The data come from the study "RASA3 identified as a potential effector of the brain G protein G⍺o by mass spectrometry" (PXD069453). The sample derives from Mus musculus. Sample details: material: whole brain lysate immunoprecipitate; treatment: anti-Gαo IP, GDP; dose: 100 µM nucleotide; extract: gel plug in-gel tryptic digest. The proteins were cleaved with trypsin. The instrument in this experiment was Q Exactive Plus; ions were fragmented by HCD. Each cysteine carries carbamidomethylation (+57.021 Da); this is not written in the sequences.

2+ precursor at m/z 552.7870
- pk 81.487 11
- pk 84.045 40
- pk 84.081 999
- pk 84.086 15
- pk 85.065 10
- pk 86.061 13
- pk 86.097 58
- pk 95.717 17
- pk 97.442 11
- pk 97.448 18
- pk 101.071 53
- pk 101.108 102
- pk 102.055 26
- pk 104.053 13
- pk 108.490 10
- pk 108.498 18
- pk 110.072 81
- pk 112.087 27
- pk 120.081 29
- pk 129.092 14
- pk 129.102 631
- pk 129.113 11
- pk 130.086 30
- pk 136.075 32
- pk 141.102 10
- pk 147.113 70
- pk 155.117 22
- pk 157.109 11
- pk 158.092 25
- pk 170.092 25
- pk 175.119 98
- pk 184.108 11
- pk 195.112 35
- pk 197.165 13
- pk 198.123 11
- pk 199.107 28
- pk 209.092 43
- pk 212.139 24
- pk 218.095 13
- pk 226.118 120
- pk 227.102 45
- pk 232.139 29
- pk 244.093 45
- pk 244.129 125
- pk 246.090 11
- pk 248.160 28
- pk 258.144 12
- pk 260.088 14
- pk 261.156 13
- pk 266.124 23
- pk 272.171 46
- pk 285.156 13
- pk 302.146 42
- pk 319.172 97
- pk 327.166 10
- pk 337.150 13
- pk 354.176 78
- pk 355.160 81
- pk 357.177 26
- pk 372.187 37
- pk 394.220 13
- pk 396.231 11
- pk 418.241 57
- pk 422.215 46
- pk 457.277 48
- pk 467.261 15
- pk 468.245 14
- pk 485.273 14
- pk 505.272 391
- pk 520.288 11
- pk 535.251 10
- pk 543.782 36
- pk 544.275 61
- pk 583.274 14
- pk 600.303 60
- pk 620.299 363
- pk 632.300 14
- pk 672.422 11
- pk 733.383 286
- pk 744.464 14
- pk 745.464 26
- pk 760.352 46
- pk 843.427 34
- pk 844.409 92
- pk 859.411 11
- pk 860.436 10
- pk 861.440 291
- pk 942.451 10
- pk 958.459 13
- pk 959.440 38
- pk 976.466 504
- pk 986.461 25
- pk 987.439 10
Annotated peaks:
| m/z | ion |
|---|---|
| 175.119 | y1+ +R |
| 232.139 | y2+ +G |
| 319.172 | y3+ +S |
| 418.241 | y4+ +V |
| 505.272 | y5+ +S |
| 620.299 | y6+ +D |
| 733.383 | y7+ +L |
| 861.440 | y8+ +Q |
| 976.466 | y9+ +D |
| 244.129 | b2+ +KD |
| 372.187 | b3+ +Q |
| 485.273 | b4+ +L |
| 600.303 | b5+ +D |
| 157.109 | y1-H2O+ |
| 158.092 | y1-NH3+ |
| 302.146 | y3-NH3+ |
| 843.427 | y8-H2O+ |
| 844.409 | y8-NH3+ |
| 422.215 | y8-H2O++ |
| 958.459 | y9-H2O+ |
| 959.440 | y9-NH3+ |
| 226.118 | b2-H2O+ |
| 227.102 | b2-NH3+ |
| 354.176 | b3-H2O+ |
| 355.160 | b3-NH3+ |
| 467.261 | b4-H2O+ |
| 468.245 | b4-NH3+ |
| 583.274 | b5-NH3+ |
| 101.108 | a1+ |
| 457.277 | a4+ |
| 543.782 | parent-H2O++ |
| 544.275 | parent-NH3++ |
| 244.093 | int. DQ |
| 357.177 | int. DQL |
| 84.045 | imm Q-NH3 |
| 84.081 | imm K-NH3 |
| 86.097 | imm L/I |
| 101.071 | imm Q |
| 112.087 | imm R-NH3 |
| 129.113 | imm R |
First choice: KDQLDSVSGR
Posterior probability: 99%
Formula: C44H77N15O18; Calculated mass: 1103.5571 Da; Precursor error: +2.1 ppm; Share of listed intensity explained: 73%; Backbone bonds with an ion: 9 of 9; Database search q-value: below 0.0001; Protein: DmX-like protein 2 (Dmxl2, Q8BPN8); Location: 1920-1929; Measured neutral mass: 1103.559 Da